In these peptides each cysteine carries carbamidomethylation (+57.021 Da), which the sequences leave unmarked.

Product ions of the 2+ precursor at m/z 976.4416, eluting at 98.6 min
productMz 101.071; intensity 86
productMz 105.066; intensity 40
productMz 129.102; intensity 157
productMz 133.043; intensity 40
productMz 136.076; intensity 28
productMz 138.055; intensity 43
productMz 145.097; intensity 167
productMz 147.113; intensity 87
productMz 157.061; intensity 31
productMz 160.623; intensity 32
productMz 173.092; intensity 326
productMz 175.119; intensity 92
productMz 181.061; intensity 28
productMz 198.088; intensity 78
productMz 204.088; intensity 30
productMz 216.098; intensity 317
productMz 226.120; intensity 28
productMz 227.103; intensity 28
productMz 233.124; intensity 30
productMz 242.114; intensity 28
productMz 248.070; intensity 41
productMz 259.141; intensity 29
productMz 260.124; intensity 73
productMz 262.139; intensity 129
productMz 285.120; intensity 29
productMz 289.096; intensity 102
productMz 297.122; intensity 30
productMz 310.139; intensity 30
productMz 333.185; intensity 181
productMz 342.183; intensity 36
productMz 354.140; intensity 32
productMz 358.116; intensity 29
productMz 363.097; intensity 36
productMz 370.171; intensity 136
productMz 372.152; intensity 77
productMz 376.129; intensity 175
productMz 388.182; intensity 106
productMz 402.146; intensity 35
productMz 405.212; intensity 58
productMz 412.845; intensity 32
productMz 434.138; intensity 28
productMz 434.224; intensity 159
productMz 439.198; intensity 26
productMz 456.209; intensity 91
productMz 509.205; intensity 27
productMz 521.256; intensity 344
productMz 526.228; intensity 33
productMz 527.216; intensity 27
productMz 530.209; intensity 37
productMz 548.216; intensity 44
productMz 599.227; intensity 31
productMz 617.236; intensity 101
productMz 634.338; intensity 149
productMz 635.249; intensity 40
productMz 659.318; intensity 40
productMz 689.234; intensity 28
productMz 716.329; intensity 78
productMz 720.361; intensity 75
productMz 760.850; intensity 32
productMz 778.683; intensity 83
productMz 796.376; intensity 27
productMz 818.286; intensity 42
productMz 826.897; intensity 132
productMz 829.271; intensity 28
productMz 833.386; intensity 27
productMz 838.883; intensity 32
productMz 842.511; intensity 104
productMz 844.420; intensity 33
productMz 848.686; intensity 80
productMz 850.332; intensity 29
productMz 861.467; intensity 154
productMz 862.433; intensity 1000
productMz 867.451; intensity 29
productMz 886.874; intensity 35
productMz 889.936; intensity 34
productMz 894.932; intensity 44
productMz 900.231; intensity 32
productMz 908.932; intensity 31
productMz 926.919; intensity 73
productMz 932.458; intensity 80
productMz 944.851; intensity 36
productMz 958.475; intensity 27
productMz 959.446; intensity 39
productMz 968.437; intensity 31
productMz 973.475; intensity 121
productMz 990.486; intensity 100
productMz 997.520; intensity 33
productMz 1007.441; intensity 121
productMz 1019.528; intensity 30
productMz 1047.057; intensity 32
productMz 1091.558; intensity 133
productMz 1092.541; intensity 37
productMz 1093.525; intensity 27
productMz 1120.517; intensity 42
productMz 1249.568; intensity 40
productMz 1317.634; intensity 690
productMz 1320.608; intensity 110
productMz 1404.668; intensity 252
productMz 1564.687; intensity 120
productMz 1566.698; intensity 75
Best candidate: TASQCSPETQPMLSTADK
Estimated confidence: confident, 99%
Lower-ranked matches: -
Mods: only the fixed ones | Calculated monoisotopic mass: 1950.8663 Da | Precursor mass error: +1.2 ppm | Intensity explained: 63% | Protein match: Uncharacterized protein CXorf66 (CXorf66, Q5JRM2) | Position in protein: 101-118 | Order not shown by the fragments: T1-A2, P7-T9, P11-M12, T15-A16
Assigned peaks:
862.433  y(8)
1317.634  y(12)
521.256  y(5)
173.092  b(2)
216.098  int(SQ)
1404.668  y(13)
376.129  int(SQC)
145.097  a(2)
434.224  y(4)
129.102  y(1)-18
634.338  y(6)
370.171  b(4)-18
262.139  y(2)
973.475  y(9)-17
1564.687  y(14)
388.182  b(4)
289.096  int(QC)
617.236  b(6)-18
990.486  y(9)
456.209  int(PETQ)
147.113  y(1)
101.071  imm. Q
198.088  int(SQ-18)
260.124  b(3)
548.216  b(5)
248.070  int(CS)
635.249  b(6)
659.318  y(12)(2+)
133.043  imm. C(cam)
530.209  b(5)-18
342.183  int(PML)
844.420  y(8)-18
358.116  int(SQC-18)
227.103  int(PE)
226.120  int(QP)
242.114  b(3)-18

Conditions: The sample originates from Homo sapiens. Recorded for this sample: material: ejaculated spermatozoa. Protease: trypsin. The experiment used HCD for fragmentation.